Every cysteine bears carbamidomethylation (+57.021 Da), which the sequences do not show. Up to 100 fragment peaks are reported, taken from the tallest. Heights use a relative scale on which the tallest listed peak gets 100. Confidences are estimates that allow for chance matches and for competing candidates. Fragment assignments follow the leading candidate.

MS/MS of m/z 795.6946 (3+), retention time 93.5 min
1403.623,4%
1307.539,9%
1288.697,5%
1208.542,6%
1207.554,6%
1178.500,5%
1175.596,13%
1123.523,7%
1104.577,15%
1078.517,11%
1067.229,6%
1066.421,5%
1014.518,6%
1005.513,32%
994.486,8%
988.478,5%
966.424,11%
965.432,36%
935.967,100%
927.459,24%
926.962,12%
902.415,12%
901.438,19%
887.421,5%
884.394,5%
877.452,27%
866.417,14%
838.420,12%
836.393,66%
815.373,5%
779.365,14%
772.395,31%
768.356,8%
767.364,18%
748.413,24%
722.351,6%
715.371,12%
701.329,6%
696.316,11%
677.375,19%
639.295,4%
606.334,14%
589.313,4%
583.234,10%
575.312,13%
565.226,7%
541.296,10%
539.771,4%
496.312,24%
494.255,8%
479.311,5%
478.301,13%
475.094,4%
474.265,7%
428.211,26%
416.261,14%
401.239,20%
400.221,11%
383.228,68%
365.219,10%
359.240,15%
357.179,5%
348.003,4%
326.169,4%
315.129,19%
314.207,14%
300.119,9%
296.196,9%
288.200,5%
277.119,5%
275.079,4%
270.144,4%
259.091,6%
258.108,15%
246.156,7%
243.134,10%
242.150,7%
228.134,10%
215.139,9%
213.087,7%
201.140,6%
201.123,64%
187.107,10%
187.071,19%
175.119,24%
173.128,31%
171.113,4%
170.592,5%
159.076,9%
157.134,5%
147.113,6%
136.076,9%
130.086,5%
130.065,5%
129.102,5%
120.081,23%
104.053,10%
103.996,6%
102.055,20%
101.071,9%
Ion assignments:
y1	175.119
y2	288.200
y3	359.240
y4	474.265
y5	575.312
y6	722.351
y7	779.365
y8	836.393
y9	965.432
y10	1078.517
y10(2+)	539.771
y11	1207.554
b2	187.071
b3	258.108
b4	315.129
b5	428.211
b6	541.296
b7	701.329
b8	815.373
b9	902.415
b11	1178.500
b12	1307.539
y7-CH4SO	715.371
y8-CH4SO	772.395
y9-CH4SO	901.438
y10-CH4SO	1014.518
b9-H2O	884.394
b13-NH3	1403.623
a2	159.076
a5	400.221
internal AGL	242.150
Imm-E	102.055
Imm-M	104.053
Imm-F	120.081
Best match: DAAGLLCNSFEELEGGM[Oxidation]TDALR
Confidence: confident
Modifications: oxidation on M17 | Molecular formula: C98H157N27O38S2 | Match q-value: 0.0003 | Observed mass: 2384.062 Da | Order taken from the database: D1-A2, F10-E11

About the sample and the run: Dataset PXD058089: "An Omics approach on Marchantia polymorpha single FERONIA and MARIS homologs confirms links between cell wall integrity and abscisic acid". Sample origin: Marchantia polymorpha. Recorded for this sample: run type: fraction series; material: thallus with rhizoids; pooled conditions: Tak-1, Tak-2, Mpfer-1, Mpmri-1; extract: strong cation exchange fractionation; fraction: SCX fraction 5. Proteins were cut into peptides with trypsin. Instrument used: Q Exactive Plus. Fragmentation used: HCD.